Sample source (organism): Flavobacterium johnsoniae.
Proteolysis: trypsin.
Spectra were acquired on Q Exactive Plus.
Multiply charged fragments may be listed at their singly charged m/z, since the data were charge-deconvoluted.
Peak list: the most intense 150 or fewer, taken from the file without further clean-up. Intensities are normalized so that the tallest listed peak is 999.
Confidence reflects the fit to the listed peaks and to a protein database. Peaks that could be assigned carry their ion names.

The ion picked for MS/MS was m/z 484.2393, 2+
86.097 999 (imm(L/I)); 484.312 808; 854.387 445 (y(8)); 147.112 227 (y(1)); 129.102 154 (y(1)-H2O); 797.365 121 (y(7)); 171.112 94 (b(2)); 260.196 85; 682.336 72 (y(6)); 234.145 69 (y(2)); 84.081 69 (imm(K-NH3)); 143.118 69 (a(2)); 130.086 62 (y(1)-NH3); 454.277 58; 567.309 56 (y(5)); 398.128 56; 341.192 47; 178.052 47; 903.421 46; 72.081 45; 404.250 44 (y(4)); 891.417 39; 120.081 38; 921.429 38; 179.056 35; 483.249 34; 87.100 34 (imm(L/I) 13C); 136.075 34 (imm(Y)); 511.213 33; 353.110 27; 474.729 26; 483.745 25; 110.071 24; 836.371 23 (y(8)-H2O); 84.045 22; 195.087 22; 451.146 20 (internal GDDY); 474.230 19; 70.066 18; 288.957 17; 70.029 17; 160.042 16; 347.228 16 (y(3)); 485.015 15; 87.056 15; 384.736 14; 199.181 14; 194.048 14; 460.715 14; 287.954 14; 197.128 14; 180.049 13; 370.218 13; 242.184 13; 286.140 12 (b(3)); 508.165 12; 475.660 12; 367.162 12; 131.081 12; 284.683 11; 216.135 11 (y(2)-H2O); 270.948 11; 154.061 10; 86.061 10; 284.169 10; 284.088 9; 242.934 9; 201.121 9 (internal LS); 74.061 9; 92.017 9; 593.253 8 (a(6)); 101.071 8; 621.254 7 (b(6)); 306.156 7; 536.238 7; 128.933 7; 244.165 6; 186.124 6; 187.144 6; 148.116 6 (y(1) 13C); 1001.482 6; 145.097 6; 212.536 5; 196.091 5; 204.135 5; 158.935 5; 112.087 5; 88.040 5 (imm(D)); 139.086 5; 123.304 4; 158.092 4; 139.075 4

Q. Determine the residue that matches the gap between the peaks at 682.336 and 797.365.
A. Gap: 115.029 | Match: aspartate (D) | Residue mass: 115.027

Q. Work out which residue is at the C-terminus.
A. K (lysine).

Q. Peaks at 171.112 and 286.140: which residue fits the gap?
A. The spacing comes out at 115.028. That corresponds to aspartate (D), residue mass 115.027.

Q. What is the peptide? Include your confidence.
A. {"LGDDYGLSK": "99%"}

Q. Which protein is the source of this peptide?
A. Glutamyl-tRNA synthetase (BKM63_06055, A0A1J7BUQ5), residues 409 to 417; it is shared, with other genes numbering 1.

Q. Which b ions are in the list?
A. b2, b3 and b6.

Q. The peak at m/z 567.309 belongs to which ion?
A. m/z: 567.309 | Ion: y(5) | Description: the last 5 residues (YGLSK), charge 1+

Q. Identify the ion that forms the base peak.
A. The peak at m/z 86.097 is imm(L/I): the immonium ion of leucine or isoleucine.